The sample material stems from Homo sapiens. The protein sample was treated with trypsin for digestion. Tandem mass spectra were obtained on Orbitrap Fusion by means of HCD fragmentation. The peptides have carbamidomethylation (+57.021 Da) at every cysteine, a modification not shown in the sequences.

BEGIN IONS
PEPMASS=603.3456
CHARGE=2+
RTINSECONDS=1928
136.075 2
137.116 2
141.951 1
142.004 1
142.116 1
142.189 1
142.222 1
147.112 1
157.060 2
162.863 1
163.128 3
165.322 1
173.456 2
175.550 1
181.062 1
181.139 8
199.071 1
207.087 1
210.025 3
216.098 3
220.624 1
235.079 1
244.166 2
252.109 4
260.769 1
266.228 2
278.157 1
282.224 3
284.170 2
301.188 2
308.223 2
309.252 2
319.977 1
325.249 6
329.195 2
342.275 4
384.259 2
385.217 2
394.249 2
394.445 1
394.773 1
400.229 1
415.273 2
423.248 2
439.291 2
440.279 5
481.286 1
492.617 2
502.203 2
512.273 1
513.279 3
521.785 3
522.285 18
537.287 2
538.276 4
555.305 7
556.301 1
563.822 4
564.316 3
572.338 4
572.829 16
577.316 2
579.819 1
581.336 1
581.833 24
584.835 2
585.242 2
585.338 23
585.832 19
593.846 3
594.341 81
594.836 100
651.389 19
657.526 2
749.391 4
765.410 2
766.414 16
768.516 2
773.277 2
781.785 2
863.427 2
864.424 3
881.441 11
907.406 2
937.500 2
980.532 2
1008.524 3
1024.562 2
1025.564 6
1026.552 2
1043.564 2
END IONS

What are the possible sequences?
R(+6)R(+6)DDGLSAAAR(+6) (confident, 99%)

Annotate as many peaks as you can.
y1-H2O 163.13 | y1 181.14 | int R(+6)D 278.16 | b2-NH3 308.22 | b2 325.25 | y4 394.25 | b3-NH3 423.25 | b3 440.28 | y5 481.29 | b10^2 513.28 | y10^2 522.29 | b4-H2O 537.29 | b4-NH3 538.28 | b4 555.31 | precursor-H2O^2 594.34 | precursor-NH3^2 594.84 | y7 651.39 | y8-NH3 749.39 | y8 766.41 | y9-H2O 863.43 | y9-NH3 864.42 | y9 881.44 | b10-NH3 1008.52 | y10 1043.56

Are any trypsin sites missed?
The peptide contains none.